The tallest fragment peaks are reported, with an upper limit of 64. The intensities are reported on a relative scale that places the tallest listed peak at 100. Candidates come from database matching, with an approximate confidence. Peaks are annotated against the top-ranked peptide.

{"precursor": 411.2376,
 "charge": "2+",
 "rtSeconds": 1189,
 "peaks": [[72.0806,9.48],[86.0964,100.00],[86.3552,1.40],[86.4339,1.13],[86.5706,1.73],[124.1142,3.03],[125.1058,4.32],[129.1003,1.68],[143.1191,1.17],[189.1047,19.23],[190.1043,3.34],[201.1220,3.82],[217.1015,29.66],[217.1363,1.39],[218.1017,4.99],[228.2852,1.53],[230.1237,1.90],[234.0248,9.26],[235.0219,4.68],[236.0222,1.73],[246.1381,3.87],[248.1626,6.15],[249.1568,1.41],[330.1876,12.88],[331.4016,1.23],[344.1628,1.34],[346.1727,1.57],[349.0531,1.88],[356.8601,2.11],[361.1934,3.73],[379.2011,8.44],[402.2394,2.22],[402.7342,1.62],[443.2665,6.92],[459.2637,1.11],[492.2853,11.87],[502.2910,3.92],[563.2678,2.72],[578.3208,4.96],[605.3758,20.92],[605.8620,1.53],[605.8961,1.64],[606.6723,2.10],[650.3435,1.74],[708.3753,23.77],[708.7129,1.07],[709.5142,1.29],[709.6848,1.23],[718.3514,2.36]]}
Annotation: y2 +TK at 248.1626, y3 +M at 379.2011, y4 +I at 492.2853, y5 +L at 605.3758, y6 +C at 708.3753, b2 +LC at 217.1015, b3 +L at 330.1876, b4 +I at 443.2665, y3-H2O at 361.1934, y6-NH3^2 at 346.1727, a2 at 189.1047, LIMT internal at 459.2637, immonium L/I at 86.0964
Potential peptides:
1) LCLIMTK: strong
Molecular formula: C36H68N8O9S2 | Calculated mass: 820.4551 Da | Intensity explained: 72% | Taxon: Equus caballus

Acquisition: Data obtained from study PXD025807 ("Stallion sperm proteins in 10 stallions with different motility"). Derived from Equus caballus. Recorded for this sample: material: spermatozoa; method: reversed-phase UHPLC, positive ESI, Q-TOF, auto MS/MS, label-free. The protein sample was treated with trypsin for digestion. Frag. method: CID.